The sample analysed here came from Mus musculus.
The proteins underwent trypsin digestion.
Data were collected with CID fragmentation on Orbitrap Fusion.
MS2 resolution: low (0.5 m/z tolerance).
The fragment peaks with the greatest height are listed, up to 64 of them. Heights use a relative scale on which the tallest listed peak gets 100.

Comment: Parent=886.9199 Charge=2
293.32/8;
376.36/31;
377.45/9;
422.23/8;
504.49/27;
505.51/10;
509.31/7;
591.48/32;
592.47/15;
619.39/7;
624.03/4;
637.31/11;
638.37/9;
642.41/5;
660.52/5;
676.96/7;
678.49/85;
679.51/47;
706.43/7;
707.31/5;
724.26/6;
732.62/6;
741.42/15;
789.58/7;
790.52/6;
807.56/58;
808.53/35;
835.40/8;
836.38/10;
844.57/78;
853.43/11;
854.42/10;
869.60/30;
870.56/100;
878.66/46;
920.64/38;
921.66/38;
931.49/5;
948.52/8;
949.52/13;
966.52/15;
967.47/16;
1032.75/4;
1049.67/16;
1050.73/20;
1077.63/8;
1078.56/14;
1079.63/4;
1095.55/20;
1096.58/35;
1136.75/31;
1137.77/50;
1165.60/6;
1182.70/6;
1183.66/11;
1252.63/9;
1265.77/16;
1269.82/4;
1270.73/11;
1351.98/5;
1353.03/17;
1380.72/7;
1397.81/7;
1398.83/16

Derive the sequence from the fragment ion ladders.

The precursor sits at m/z 886.9199 with charge 2+, so the neutral mass is 1771.825 Da.

y series from the C-terminal end, starting value H2O + H+ (19.018):
y1 376.36: +357.34 = K(+229.16)
y2 504.49: +128.13 = Q
y3 591.48: +86.99 = S
y4 678.49: +87.01 = S
y5 807.56: +129.07 = E
y6 920.64: +113.08 = L/I
y7 1049.67: +129.03 = E
y8 1136.75: +87.08 = S
Difference between MH+ and the last y ion: 636.08 = an unassigned stretch

The b series is read from the N-terminus and starts from a proton (1.007):
b2 293.32: +292.31 = perhaps E + Y (order unknown)
b3 422.23: +128.91 = E
b4 509.31: +87.08 = S
b5 637.31: +128.00 = Q
b6 724.26: +86.95 = S
b7 853.43: +129.17 = E
b8 966.52: +113.09 = L/I
b9 1095.55: +129.03 = E
b10 1182.70: +87.15 = S
b12 1397.81: +215.11 = perhaps N + T, or Q + S (order unknown)
Last b -> MH+ - H2O (whole peptide): 357.01 = K(+229.16)

That gives {292.31}ESQSELESSQK[TMT6plex]; these steps do not settle the rest. Each L may be isoleucine.

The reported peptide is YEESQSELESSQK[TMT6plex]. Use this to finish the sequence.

YE weighs 292.106, for the gap of 292.31.
Total: 1771.831 Da calculated, 1771.825 Da from the precursor.

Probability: 99%
What each peak is:
| m/z | ion |
|---|---|
| 376.36 | y1 |
| 504.49 | y2 |
| 591.48 | y3 |
| 678.49 | y4 |
| 807.56 | y5 |
| 920.64 | y6 |
| 1049.67 | y7 |
| 1136.75 | y8 |
| 293.32 | b2 |
| 422.23 | b3 |
| 509.31 | b4 |
| 637.31 | b5 |
| 724.26 | b6 |
| 853.43 | b7 |
| 966.52 | b8 |
| 1095.55 | b9 |
| 1182.70 | b10 |
| 1397.81 | b12 |
| 660.52 | y4-18 |
| 789.58 | y5-18 |
| 1032.75 | y7-17 |
| 624.03 | y9-18^2 |
| 619.39 | b5-18 |
| 706.43 | b6-18 |
| 835.40 | b7-18 |
| 836.38 | b7-17 |
| 948.52 | b8-18 |
| 949.52 | b8-17 |
| 1077.63 | b9-18 |
| 1078.56 | b9-17 |
| 1165.60 | b10-17 |
| 1252.63 | b11-17 |
| 1380.72 | b12-17 |
| 377.45 | y1 iso1 |
| 505.51 | y2 iso1 |
| 592.47 | y3 iso1 |
| 679.51 | y4 iso1 |
| 808.53 | y5 iso1 |
| 1079.63 | b9-17 iso1 |